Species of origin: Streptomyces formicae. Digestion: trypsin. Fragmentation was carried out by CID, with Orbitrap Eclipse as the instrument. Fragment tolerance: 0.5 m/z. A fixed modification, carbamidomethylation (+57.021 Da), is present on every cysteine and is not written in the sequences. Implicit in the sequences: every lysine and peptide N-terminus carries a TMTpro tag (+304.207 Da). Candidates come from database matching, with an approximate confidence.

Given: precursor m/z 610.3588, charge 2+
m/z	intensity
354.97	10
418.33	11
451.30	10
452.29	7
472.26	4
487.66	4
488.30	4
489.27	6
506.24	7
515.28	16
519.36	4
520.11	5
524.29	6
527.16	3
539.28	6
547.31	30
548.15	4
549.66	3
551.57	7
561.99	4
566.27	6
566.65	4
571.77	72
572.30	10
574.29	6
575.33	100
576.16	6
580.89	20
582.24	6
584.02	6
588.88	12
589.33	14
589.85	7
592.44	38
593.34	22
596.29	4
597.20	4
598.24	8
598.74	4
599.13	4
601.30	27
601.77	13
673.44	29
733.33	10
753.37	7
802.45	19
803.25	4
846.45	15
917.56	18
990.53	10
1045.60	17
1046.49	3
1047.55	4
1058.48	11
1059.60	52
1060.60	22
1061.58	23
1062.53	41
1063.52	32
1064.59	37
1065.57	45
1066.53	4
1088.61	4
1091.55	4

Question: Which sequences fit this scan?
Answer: {"LEWLAQR": 0.98}

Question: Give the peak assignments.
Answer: b1 = 418.33 | a2 = 519.36 | b2 = 547.31 | b2 iso1 = 548.15 | precursor-H2O++ = 601.30 | y5 = 673.44 | b3 = 733.33 | y6 = 802.45 | y6 iso1 = 803.25 | b4 = 846.45 | b5 = 917.56 | b6 = 1045.60 | b6 iso1 = 1046.49